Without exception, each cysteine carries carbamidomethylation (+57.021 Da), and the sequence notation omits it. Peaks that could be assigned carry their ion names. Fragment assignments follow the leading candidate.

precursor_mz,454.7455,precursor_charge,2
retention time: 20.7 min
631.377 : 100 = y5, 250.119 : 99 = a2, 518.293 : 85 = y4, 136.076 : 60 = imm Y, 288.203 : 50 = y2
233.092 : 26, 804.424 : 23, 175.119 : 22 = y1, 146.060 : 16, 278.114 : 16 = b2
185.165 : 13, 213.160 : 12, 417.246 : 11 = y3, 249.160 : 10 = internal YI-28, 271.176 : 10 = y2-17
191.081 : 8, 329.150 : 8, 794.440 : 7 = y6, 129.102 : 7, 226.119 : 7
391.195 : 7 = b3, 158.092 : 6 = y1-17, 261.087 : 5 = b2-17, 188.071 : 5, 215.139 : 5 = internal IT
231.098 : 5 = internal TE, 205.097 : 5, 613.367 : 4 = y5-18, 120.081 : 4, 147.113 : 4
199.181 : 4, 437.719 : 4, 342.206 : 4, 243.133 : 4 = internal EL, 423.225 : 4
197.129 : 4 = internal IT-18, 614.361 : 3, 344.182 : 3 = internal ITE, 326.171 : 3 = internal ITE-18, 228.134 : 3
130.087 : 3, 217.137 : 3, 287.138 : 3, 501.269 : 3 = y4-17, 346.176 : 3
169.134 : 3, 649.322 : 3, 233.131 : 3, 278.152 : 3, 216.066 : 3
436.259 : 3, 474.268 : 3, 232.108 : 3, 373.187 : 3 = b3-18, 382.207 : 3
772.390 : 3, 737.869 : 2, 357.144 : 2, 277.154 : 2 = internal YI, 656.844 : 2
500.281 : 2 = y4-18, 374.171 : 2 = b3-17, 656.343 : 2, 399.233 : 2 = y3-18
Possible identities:
- NYITELR (99%)
Mass error: +0.1 ppm
Bonds covered: 6 of 6
Protein: Complement C3 (C3, P01024)
Residues: 729-735
Protein's organism: Homo sapiens
Observed mass: 907.476 Da
Specificity: one end was not made by the enzyme

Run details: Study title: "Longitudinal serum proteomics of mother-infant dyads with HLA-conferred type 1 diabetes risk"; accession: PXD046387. The sample was sourced from Homo sapiens. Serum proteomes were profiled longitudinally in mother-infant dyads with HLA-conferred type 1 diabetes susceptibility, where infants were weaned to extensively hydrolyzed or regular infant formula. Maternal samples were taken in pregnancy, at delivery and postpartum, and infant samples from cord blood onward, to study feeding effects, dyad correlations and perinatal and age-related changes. Sample details: material: cord blood serum; clinical group: HLA-conferred type 1 diabetes risk; time: birth. The protease used was trypsin. The spectra come from Q Exactive HF, and fragmentation was by HCD.